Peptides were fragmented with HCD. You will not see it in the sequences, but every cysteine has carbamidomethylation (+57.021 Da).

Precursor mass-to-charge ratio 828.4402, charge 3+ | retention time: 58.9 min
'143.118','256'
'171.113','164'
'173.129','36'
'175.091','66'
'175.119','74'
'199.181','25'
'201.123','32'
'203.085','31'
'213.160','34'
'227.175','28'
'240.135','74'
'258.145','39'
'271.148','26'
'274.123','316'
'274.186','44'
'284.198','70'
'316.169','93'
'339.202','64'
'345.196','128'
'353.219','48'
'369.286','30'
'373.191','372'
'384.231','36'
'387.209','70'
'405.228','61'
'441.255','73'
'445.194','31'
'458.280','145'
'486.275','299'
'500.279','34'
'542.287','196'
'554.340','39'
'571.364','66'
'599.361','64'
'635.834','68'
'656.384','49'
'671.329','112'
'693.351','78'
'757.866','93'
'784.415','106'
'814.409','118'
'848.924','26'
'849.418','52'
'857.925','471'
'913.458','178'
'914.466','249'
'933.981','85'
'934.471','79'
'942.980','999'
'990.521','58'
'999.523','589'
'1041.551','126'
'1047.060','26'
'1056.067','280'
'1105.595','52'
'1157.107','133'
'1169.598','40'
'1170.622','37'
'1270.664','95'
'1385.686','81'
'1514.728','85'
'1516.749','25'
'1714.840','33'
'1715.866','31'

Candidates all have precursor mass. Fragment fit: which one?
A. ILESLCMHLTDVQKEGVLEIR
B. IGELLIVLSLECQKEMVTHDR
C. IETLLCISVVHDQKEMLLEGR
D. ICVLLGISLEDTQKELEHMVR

Best fit: D
Totals of matched b and y ions: 2 for A, 3 for B, 1 for C and 27 for D.

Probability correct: 99%
Fragment assignments:
- y(16)²⁺, 942.980
- y(17)²⁺, 999.523
- y(14)²⁺, 857.925
- b(3), 373.191
- b(2), 274.123
- b(4), 486.275
- y(18)²⁺, 1056.067
- internal LG-CO, 143.118
- y(15)²⁺, 914.466
- y(4), 542.287
- y(7), 913.458
- internal LG, 171.113
- a(4), 458.280
- a(3), 345.196
- y(8), 1041.551
- y(13)²⁺, 814.409
- y(5), 671.329
- y(6), 784.415
- y(10), 1270.664
- y(12)²⁺, 757.866
- y(12), 1514.728
- y(16)-H2O²⁺, 933.981
- y(11), 1385.686
- y(16)-NH3²⁺, 934.471
- y(11)²⁺, 693.351
- y(1), 175.119
- internal KE-H2O, 240.135
- internal LLG, 284.198
- y(10)²⁺, 635.834
- a(5), 571.364
- b(5), 599.361
- y(3), 405.228
- y(17)-H2O²⁺, 990.521
- y(19)²⁺, 1105.595
- y(14)-NH3²⁺, 849.418
- b(6), 656.384
- y(2), 274.186
- internal KE, 258.145
- internal IS-CO, 173.129
- internal VL, 213.160
- y(14), 1714.840
- internal IS, 201.123
- internal SLED, 445.194
- internal LL, 227.175
- y(18)-H2O²⁺, 1047.060
- y(14)-H2O²⁺, 848.924
- internal LL-CO, 199.181